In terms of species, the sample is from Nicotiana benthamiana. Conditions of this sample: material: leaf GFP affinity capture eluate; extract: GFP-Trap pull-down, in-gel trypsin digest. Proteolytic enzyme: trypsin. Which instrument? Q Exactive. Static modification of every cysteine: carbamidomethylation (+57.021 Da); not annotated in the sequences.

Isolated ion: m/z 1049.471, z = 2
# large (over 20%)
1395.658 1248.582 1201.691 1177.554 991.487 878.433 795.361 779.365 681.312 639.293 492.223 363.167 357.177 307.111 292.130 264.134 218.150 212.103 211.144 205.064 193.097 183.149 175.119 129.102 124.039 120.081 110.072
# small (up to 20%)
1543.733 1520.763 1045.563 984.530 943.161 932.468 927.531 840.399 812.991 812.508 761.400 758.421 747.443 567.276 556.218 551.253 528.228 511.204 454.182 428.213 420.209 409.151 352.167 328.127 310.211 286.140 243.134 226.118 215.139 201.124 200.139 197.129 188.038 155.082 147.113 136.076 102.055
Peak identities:
| m/z | ion |
|---|---|
| 147.113 | y1 +K |
| 218.150 | y2 +A |
| 420.209 | y4 +SD |
| 567.276 | y5 +F |
| 681.312 | y6 +N |
| 795.361 | y7 +N |
| 991.487 | y9 +PV |
| 1177.554 | y11 +EG |
| 1248.582 | y12 +A |
| 1395.658 | y13 +F |
| 205.064 | b2 +GM(+15.99) |
| 409.151 | b4 +FG |
| 556.218 | b5 +F |
| 129.102 | y1-H2O |
| 200.139 | y2-H2O |
| 201.124 | y2-NH3 |
| 492.223 | b5-CH4SO |
| 639.293 | b6-CH4SO |
| 528.228 | a5 |
| 352.167 | int FGF |
| 102.055 | E immonium |
| 120.081 | F immonium |
Sequence: GM(+15.99)FGFFFAEGPVNNFSDAK (confidence 99%)
Formula: C98H132N22O28S | Theoretical neutral mass: 2096.9302 Da | Matched intensity: 40% | Backbone bonds with an ion: 13 of 18 | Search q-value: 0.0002